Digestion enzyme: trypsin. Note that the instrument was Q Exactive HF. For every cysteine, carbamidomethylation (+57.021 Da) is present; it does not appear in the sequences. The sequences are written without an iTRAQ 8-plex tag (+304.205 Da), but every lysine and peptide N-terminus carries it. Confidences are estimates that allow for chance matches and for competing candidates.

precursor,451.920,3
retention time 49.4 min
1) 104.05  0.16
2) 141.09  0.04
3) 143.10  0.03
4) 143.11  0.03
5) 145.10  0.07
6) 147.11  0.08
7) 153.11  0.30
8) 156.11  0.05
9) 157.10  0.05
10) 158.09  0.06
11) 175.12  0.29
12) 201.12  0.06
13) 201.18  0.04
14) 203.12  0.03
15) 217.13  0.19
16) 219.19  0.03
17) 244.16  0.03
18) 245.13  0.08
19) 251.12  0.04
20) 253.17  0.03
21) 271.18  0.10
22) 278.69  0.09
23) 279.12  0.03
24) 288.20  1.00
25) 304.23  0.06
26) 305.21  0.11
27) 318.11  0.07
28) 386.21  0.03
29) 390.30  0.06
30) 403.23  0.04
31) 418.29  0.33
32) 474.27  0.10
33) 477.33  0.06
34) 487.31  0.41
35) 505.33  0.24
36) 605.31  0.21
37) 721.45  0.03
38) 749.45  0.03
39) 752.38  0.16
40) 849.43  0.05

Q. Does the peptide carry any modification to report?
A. Nope.

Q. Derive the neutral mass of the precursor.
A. 1352.738 Da, where the mass equals 3 times (m/z − 1.00728).

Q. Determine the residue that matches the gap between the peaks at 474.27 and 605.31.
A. The match is methionine (M): gap 131.04, residue mass 131.04.

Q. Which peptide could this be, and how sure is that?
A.
- LSPFMADIR, probability 99%

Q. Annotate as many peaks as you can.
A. y2 at 288.20 | b2-H2O at 487.31 | b1 at 418.29 | y1 at 175.12 | b2 at 505.33 | y5 at 605.31 | int. PF-CO at 217.13 | y6 at 752.38 | M immonium at 104.05 | y4 at 474.27 | y2-NH3 at 271.18 | int. PF at 245.13 | int. MAD at 318.11 | a1 at 390.30 | a2 at 477.33 | y1-NH3 at 158.09 | y7 at 849.43 | int. FM-CO at 251.12 | y3 at 403.23 | a4 at 721.45 | int. FM at 279.12 | b4 at 749.45 | y3-NH3 at 386.21

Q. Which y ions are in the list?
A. y1, y2, y3, y4, y5, y6 and y7.

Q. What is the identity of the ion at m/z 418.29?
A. That's b1 at m/z 418.29, in other words the first residue (L), charge 1+.

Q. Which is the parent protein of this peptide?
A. Filamin A (FLNA, A0A452E7C9), residues 656 to 664; number of other genes with the same peptide: 1.